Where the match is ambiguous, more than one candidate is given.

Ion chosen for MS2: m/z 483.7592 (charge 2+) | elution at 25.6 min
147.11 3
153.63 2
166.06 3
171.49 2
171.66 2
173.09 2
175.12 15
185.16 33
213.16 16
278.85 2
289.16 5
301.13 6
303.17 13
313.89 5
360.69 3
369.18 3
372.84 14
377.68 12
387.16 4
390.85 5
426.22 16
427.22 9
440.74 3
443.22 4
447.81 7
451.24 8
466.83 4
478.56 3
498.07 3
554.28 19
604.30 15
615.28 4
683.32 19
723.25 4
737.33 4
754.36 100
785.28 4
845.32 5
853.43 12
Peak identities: 175.12 y1, 289.16 y2, 426.22 y3, 554.28 y4, 683.32 y5, 754.36 y6, 377.68 y6^2, 853.43 y7, 427.22 y7^2, 213.16 b2, 737.33 y6-NH3, 185.16 a2
Rank 1: IVAEQHNR
Estimated confidence: firm, 99%
Chemical formula: C40H67N15O13
Precursor mass error: -0.4 ppm
Matched intensity: 66%
Backbone bonds with an ion: 7 of 7
Protein: 5'-3' exoribonuclease 4 (XRN4, Q9FQ04)
Position in protein: 851-858
Measured neutral mass: 965.504 Da

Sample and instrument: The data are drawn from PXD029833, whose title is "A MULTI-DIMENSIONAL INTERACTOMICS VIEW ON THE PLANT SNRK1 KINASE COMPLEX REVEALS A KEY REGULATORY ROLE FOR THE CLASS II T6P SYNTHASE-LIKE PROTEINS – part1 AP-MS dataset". The sample was sourced from Arabidopsis thaliana. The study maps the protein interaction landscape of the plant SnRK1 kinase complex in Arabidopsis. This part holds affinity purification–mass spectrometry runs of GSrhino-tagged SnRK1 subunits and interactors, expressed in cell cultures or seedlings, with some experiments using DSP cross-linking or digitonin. Protease for the digest: trypsin.